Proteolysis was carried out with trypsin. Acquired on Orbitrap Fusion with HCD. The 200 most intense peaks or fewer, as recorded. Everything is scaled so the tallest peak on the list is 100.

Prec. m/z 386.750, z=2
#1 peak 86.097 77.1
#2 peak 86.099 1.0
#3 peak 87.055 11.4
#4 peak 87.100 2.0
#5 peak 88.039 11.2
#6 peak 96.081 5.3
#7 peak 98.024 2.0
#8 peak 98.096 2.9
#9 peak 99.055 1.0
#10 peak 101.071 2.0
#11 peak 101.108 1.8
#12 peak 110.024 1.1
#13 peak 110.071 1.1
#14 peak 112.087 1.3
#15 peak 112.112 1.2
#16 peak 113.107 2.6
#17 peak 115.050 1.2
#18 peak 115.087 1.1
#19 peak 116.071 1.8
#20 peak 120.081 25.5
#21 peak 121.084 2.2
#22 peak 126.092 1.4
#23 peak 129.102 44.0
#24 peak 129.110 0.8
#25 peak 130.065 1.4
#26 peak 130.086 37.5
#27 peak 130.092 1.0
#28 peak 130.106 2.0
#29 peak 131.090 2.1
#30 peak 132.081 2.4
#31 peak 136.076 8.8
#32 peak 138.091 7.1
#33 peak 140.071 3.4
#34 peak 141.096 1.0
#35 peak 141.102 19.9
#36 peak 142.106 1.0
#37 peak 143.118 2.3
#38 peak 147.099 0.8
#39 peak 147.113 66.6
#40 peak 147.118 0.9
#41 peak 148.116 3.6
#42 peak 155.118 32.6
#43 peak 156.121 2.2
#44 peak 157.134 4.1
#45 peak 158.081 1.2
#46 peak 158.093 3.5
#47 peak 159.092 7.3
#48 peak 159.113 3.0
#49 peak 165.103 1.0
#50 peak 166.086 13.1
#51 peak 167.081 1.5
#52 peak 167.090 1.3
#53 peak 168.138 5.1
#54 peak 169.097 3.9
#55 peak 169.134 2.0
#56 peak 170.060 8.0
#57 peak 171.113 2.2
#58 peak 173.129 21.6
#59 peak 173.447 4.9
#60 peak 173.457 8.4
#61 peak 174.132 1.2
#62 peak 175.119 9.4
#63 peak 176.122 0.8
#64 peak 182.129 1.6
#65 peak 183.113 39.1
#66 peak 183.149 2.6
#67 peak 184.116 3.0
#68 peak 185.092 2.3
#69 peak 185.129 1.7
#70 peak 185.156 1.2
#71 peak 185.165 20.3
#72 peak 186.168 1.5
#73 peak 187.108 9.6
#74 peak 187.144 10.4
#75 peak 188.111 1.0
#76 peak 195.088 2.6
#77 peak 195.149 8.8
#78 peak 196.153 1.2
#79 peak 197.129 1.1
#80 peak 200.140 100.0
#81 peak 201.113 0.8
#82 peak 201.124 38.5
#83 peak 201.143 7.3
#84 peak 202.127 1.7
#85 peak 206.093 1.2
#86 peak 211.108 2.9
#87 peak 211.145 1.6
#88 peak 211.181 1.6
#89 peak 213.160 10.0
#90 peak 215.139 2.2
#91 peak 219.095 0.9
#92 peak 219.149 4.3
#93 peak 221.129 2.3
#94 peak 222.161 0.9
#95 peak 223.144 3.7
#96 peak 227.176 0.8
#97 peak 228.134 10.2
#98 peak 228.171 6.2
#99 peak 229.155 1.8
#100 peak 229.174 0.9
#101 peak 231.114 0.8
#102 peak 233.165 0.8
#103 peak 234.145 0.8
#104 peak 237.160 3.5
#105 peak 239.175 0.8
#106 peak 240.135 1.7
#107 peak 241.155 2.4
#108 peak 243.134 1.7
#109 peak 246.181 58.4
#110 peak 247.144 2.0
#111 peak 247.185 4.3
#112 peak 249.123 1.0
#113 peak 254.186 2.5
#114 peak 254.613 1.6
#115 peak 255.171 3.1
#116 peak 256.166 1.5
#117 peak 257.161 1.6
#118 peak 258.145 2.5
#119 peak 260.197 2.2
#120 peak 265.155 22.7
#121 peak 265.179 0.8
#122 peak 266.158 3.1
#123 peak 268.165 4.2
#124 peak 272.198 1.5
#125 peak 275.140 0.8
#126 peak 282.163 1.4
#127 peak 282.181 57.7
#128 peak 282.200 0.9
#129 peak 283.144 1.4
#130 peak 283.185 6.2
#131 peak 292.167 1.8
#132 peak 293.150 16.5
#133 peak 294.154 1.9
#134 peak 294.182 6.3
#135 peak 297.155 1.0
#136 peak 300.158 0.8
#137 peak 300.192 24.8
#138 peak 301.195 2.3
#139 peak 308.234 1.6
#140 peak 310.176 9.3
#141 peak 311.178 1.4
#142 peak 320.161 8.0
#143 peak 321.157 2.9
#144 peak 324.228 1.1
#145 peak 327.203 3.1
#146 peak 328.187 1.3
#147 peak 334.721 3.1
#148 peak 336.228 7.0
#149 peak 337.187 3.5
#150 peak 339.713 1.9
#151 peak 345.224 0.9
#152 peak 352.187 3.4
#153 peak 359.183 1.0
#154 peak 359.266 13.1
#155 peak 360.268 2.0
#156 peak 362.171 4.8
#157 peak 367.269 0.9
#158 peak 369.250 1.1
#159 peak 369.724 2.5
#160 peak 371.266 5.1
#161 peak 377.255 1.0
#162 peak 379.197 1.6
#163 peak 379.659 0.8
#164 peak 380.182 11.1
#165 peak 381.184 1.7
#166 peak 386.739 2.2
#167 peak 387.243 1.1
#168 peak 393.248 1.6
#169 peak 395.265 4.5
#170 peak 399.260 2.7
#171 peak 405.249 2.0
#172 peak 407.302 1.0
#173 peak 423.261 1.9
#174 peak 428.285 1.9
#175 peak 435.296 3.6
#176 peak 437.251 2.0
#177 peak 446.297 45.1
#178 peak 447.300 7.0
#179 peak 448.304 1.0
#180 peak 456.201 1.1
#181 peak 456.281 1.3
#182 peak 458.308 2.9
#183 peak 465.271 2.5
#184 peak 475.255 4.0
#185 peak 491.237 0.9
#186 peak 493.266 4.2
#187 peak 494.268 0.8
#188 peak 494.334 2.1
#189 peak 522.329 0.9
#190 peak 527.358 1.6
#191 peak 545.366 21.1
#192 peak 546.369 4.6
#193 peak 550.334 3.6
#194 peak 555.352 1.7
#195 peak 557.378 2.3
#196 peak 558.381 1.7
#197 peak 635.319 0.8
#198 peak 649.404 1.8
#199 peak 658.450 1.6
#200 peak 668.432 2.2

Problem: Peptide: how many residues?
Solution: 7 residues long.

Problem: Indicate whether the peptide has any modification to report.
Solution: None.

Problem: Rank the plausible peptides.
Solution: NLVSLVK - 99%

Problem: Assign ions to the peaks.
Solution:
m/z 86.097: imm(L/I)
m/z 87.055: a1
m/z 87.100: imm(L/I) isotope
m/z 101.108: imm(K)
m/z 129.102: y1-H2O
m/z 130.086: y1-NH3
m/z 131.090: y1-NH3 isotope
m/z 147.113: y1
m/z 148.116: y1 isotope
m/z 159.113: int. VS-CO
m/z 169.097: int. VS-H2O
m/z 173.129: int. SL-CO
m/z 174.132: int. SL-CO isotope
m/z 183.113: int. SL-H2O
m/z 184.116: int. SL-H2O isotope
m/z 185.165: int. LV-CO
m/z 186.168: int. LV-CO isotope
m/z 187.108: int. VS
m/z 188.111: int. VS isotope
m/z 200.140: a2
m/z 201.124: int. SL
m/z 201.143: a2 isotope
m/z 202.127: int. SL isotope
m/z 211.108: b2-NH3
m/z 213.160: int. LV
m/z 215.139: y4-NH3²⁺
m/z 228.134: b2
m/z 228.171: y2-H2O
m/z 229.155: y2-NH3
m/z 229.174: y2-H2O isotope
m/z 246.181: y2
m/z 247.185: y2 isotope
m/z 282.181: int. LVS-H2O
m/z 283.185: int. LVS-H2O isotope
m/z 300.192: int. LVS
m/z 301.195: int. LVS isotope
m/z 310.176: b3-NH3
m/z 311.178: b3-NH3 isotope
m/z 327.203: b3
m/z 359.266: y3
m/z 360.268: y3 isotope
m/z 399.260: int. VSLV
m/z 428.285: y4-H2O
m/z 446.297: y4
m/z 447.300: y4 isotope
m/z 448.304: y4 2nd isotope
m/z 527.358: y5-H2O
m/z 545.366: y5
m/z 546.369: y5 isotope
m/z 658.450: y6

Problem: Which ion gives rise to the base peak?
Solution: m/z 200.140 is labelled a2, which refers to the first 2 residues (NL), charge 1+, minus CO.

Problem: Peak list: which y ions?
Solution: y1, y2, y3, y4, y5 and y6.

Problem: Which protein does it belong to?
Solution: Bifunctional adenosylcobalamin biosynthesis protein CobU (HMPREF0397_1589, D5REF4), residues 67 to 73.